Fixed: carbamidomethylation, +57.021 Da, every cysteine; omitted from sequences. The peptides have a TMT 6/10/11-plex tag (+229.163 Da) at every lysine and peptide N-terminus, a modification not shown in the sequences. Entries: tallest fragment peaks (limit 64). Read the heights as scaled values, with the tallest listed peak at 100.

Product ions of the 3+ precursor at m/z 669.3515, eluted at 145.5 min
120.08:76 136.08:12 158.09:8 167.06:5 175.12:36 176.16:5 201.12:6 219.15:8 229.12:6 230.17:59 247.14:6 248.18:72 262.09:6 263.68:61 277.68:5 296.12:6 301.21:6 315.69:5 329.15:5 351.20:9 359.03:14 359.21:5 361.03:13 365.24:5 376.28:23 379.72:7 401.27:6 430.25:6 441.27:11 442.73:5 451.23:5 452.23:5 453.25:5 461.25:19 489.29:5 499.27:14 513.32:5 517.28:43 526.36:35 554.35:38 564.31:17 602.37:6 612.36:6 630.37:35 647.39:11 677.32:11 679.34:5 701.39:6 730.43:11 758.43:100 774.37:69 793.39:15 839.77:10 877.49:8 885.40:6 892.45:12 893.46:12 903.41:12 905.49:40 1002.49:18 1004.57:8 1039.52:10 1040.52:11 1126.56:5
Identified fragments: 175.12 -> y1 | 461.25 -> y4 | 677.32 -> y6 | 774.37 -> y7 | 903.41 -> y8 | 1002.49 -> y9 | 359.21 -> b1 | 430.25 -> b2 | 517.28 -> b3 | 630.37 -> b4 | 758.43 -> b5 | 905.49 -> b6 | 1004.57 -> b7 | 158.09 -> y1-NH3 | 885.40 -> y8-H2O | 499.27 -> b3-H2O | 612.36 -> b4-H2O | 489.29 -> a3 | 602.37 -> a4 | 730.43 -> a5 | 877.49 -> a6 | 201.12 -> SL internal | 219.15 -> FV-CO internal | 229.12 -> VE internal | 247.14 -> FV internal | 120.08 -> F immonium | 230.17 -> cleaved tag
Shortlist:
  EASLQFVVEPSEATNR | 99%
Molecular formula: C84[13C]4H141N22[15N]O30
Monoisotopic mass: 2005.0319 Da
Explained intensity: 56%
Bond coverage: 12 of 15
Protein: Centromere protein C (CENPC, Q03188)
Location: 94-109
Organism: Homo sapiens
Observed mass: 2005.033 Da

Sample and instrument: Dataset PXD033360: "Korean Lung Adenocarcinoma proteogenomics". The sample material stems from Homo sapiens. The sample: material: lung tissue; clinical group: never-smoker lung adenocarcinoma without EGFR or ALK alteration; extract: tryptic peptides, high-pH reversed-phase fraction, global proteome; fraction: 4. Digested with trypsin. Fragmentation: HCD; instrument: Q Exactive.